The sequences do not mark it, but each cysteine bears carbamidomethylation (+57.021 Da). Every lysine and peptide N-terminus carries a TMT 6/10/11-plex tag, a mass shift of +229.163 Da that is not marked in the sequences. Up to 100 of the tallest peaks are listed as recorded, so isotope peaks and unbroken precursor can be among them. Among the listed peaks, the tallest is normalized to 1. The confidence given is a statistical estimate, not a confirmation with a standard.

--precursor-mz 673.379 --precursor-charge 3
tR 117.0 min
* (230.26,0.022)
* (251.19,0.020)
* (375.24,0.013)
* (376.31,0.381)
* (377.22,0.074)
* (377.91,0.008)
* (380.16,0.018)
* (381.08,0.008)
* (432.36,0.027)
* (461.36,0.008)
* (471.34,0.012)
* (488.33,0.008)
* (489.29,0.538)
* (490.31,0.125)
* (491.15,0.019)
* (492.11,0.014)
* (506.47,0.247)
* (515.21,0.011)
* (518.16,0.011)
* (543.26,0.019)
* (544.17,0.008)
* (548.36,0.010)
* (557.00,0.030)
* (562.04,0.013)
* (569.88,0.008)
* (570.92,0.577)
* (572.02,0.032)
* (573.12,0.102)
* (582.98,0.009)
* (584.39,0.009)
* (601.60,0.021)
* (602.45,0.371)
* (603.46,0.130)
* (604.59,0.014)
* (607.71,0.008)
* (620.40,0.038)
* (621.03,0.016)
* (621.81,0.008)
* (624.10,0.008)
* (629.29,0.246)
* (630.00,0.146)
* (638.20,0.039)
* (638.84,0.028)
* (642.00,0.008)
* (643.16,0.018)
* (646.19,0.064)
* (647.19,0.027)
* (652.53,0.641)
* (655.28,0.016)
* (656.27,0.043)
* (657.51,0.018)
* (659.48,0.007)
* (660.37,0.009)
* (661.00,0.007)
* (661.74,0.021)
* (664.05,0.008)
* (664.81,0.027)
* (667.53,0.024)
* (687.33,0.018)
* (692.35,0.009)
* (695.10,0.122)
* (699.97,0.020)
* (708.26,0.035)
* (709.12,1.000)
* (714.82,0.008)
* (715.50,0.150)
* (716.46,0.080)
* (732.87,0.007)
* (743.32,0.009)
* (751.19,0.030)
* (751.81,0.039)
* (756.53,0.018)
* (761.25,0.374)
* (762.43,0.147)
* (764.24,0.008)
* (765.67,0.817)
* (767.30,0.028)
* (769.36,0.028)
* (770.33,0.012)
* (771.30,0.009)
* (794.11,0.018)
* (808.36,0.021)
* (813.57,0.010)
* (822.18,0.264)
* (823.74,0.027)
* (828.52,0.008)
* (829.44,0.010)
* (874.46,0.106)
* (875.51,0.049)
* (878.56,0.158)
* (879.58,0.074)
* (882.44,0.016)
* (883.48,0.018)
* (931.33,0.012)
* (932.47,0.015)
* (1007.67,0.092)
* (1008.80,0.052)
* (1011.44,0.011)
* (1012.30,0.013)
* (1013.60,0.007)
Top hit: SDVDDIHEYLLLK
Chance of being right: 0.99
Modified residues: only the fixed ones | Calculated monoisotopic mass: 2017.1138 Da | Precursor neutral mass: 2017.115 Da | Order not fixed by the main ion series: S1-D4
Ion assignments: y1 = 376.31, y1 iso1 = 377.22, y2 = 489.29, y2 iso1 = 490.31, b7++ = 506.47, b8++ = 570.92, y7++ = 573.12, y3 = 602.45, y3 iso1 = 603.46, y8-H2O++ = 620.40, y8++ or b4-NH3 = 629.29, b4 = 646.19, b4 iso1 = 647.19, b9++ = 652.53, b10++ = 709.12, y4 = 715.50, y4 iso1 = 716.46, b5 = 761.25, b5 iso1 = 762.43, b11++ = 765.67, b12++ = 822.18, b6 = 874.46, b6 iso1 = 875.51, y5 = 878.56, y5 iso1 = 879.58, y6 = 1007.67, y6 iso1 = 1008.80

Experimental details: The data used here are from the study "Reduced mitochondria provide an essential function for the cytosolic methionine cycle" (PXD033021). organism=Paratrimastix pyriformis. The sample: material: cells; tmt channels: differential centrifugation subcellular fractions (LOPIT). The protease used was trypsin. Mass spectrometer: Orbitrap Fusion. Fragmentation method: CID. The fragment scans are low resolution (about ±0.5 m/z).